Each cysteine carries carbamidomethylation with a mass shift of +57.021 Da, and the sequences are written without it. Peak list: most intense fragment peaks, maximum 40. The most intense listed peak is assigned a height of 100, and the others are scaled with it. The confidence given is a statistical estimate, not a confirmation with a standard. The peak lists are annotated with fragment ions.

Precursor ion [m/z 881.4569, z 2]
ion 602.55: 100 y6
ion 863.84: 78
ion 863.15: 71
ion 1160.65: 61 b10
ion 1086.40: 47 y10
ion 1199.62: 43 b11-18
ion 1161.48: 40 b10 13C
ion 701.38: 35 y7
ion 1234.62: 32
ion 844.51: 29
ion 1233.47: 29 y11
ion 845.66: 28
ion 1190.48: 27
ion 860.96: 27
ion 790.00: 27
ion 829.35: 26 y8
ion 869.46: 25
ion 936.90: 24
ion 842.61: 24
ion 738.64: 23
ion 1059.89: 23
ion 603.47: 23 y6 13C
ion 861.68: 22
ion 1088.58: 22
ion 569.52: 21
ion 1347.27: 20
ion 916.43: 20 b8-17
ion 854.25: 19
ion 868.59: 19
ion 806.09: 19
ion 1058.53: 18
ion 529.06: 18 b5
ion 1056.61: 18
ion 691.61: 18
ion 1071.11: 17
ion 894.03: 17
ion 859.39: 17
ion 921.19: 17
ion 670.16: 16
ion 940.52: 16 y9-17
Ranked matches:
- ATLENFEQQVGADIVK (near certain)
Modifications: none
Chemical formula: C77H124N20O27
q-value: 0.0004
Protein match: Uncharacterized protein (KP509_34G041900, A0A8T2QKR7)
Position in protein: 499-514
Taxon: Ceratopteris richardii
Neutral mass: 1760.899 Da
Order not shown by the fragments: A1-N5, E7-Q8, G11-K16

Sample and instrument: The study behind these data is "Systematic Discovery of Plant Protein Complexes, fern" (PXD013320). The sample was sourced from Ceratopteris richardii. The sample: run type: fraction series; material: frond extract; extract: native extract, size exclusion chromatography. Digested with trypsin. Spectrometer: Orbitrap Fusion. Fragment masses are of low resolution, good to about 0.5 m/z.